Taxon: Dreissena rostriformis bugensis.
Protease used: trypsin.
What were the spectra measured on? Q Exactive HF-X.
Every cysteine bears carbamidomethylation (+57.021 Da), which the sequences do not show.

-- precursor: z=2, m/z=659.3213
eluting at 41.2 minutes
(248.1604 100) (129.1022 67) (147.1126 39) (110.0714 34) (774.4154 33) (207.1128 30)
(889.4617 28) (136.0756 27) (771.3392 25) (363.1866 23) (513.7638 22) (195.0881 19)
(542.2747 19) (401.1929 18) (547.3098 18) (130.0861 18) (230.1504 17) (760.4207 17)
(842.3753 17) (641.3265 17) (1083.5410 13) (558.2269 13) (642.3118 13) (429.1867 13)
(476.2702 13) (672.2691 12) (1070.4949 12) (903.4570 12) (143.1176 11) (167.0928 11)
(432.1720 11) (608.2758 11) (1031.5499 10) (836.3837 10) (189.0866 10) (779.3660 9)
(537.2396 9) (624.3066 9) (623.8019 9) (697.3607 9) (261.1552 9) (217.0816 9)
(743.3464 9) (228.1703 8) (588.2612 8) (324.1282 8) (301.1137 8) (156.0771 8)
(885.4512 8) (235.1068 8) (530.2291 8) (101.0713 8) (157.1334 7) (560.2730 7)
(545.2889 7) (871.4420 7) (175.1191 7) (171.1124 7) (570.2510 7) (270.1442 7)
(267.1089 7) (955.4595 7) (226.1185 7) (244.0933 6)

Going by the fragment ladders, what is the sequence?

Neutral mass 1316.628 Da (precursor m/z 659.3213, 2+).

y-ion ladder, read starting at the C-terminus, from H2O plus a proton (19.018):
y1 147.1126: +128.0948 = K
y2 248.1604: +101.0478 = T
y3 363.1866: +115.0262 = D
y4 476.2702: +113.0836 = L/I
y5 547.3098: +71.0396 = A
y7 760.4207: +213.1109 = a mass that would fit G + R, or N + V
y8 889.4617: +129.0410 = E
y10 1083.5410: +194.0793 = a mass that would fit G + H
Step from the last y ion to MH+: 234.09 = a mass that would fit A + Y, or F + S, or H + P

b series (read from the N-terminus; start 1.007, a proton):
b2 235.1068: +234.0995 = a mass that would fit A + Y, or F + S, or H + P
b4 429.1867: +194.0799 = a mass that would fit G + H
b5 558.2269: +129.0402 = E
b6 672.2691: +114.0422 = N
b7 771.3392: +99.0701 = V
b8 842.3753: +71.0361 = A
b9 955.4595: +113.0842 = L/I
b10 1070.4949: +115.0354 = D
Difference between MH+ less water and the last b ion: 229.13 = a mass that would fit K + T

These singly charged ions give only part of the sequence: [234.0995][194.0799]ENVALDTK. Each L may be isoleucine.

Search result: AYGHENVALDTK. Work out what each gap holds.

234.0995: AY, 234.100 by calculation
194.0799: GH, 194.080 by calculation
Total: 1316.636 Da calculated, 1316.628 Da from the precursor.

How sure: 0.90
Peak labels:
147.11 → y1
248.16 → y2
363.19 → y3
476.27 → y4
547.31 → y5
760.42 → y7
889.46 → y8
513.76 → y9^2+
1083.54 → y10
542.27 → y10^2+
623.80 → y11^2+
235.11 → b2
429.19 → b4
558.23 → b5
672.27 → b6
771.34 → b7
842.38 → b8
955.46 → b9
1070.49 → b10
129.10 → y1-H2O
130.09 → y1-NH3
230.15 → y2-H2O
871.44 → y8-H2O
207.11 → a2
401.19 → a4
743.35 → a7
143.12 → int. VA-CO
167.09 → int. GH-CO
171.11 → int. VA
189.09 → int. DT-CO
195.09 → int. GH
217.08 → int. DT
244.09 → int. EN
267.11 → int. HE
324.13 → int. GHE
110.07 → immonium H
136.08 → immonium Y
624.31 → y11^2+ 13C